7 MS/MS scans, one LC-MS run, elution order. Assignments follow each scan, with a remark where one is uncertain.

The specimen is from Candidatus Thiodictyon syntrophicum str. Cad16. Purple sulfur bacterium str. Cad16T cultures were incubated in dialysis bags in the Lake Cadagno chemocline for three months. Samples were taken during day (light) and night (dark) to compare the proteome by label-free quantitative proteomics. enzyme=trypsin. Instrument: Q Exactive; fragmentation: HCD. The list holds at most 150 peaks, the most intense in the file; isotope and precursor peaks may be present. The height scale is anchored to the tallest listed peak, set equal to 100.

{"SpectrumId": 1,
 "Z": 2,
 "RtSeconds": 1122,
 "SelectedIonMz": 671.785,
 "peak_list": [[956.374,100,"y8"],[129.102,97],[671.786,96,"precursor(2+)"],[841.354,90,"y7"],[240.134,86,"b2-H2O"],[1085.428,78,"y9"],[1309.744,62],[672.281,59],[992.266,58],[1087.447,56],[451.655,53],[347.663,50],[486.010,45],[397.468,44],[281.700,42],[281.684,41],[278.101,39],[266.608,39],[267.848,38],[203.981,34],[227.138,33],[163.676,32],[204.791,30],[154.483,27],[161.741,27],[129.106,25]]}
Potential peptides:
#1 EKEDYDRADAM 0.85

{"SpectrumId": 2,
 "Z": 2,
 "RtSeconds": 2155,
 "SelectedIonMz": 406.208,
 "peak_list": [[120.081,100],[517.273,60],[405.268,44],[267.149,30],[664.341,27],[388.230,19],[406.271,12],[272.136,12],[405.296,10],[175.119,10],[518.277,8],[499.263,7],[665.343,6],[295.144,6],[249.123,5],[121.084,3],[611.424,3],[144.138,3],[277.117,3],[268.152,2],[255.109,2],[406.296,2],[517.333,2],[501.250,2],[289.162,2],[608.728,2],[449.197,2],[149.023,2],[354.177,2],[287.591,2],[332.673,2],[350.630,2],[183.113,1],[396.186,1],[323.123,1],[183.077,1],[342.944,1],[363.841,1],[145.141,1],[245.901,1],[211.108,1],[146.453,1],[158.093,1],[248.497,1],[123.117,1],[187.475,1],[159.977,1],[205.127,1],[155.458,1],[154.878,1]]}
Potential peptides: unknown

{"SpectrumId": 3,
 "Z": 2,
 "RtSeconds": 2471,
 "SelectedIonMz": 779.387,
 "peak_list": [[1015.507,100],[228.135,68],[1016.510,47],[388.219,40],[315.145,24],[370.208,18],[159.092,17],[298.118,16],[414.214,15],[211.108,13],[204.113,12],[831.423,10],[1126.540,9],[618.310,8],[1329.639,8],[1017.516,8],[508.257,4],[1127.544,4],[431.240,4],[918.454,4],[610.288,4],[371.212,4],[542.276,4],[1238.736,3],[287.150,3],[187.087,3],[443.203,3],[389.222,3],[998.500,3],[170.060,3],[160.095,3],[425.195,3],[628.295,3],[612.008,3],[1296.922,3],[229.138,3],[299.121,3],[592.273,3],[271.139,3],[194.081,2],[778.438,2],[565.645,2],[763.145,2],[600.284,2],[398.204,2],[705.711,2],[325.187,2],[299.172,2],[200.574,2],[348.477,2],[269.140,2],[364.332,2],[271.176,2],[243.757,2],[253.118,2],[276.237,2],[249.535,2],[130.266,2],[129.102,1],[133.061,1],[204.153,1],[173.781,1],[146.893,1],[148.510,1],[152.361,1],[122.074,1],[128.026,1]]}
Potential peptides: unidentified

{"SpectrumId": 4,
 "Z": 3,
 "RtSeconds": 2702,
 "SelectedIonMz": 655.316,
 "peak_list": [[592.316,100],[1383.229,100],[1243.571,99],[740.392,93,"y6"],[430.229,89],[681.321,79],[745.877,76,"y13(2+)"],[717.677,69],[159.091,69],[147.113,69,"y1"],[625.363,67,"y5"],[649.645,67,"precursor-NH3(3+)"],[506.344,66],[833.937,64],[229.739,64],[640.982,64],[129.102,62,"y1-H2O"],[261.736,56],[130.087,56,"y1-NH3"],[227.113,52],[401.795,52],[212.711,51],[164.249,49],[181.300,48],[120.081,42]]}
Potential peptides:
#1 ETQDHGLDQSLDHDLIK 0.90

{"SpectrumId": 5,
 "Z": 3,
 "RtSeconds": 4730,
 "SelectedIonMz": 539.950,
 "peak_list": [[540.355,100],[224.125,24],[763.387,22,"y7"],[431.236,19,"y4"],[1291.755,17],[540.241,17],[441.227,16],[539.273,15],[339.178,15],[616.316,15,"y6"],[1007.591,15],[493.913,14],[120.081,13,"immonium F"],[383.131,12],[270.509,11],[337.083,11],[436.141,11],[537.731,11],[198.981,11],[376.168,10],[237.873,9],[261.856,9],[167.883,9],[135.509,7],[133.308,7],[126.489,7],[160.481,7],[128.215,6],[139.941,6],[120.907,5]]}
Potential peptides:
#1 AESIVNQIFNAAGQR 0.60

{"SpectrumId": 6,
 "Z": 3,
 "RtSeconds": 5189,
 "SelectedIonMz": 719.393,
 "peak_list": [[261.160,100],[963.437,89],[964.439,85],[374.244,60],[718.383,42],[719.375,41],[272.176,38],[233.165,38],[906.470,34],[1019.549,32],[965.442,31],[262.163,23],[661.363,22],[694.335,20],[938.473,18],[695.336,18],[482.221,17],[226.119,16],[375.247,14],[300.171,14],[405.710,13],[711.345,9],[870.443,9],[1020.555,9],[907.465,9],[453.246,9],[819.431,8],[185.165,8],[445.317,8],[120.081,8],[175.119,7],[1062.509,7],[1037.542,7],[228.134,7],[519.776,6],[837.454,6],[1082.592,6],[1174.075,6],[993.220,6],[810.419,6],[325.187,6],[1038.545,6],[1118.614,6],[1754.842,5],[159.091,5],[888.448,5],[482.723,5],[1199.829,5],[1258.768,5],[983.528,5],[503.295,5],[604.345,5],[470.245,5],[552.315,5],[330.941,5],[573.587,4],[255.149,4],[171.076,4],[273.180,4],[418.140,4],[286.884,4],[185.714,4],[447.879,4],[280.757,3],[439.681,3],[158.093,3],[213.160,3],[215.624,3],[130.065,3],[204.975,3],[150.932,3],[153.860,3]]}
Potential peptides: no confident match

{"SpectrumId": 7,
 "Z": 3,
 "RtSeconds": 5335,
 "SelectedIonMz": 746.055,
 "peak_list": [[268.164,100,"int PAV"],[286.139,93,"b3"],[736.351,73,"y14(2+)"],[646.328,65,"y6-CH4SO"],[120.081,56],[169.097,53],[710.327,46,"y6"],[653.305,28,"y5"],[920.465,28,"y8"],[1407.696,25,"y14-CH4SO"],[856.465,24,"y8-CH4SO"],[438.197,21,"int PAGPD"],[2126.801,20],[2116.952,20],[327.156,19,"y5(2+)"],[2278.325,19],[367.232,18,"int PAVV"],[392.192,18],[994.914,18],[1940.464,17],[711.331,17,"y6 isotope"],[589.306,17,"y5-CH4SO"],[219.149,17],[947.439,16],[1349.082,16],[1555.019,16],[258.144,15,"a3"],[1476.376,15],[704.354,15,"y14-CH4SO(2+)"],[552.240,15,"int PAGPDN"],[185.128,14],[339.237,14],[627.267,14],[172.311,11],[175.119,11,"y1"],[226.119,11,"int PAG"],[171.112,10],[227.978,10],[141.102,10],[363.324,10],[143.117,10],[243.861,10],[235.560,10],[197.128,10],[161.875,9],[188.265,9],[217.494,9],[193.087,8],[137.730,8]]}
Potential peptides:
#1 GDILPAVVPAGPDNPLGPYAM(ox)R 0.90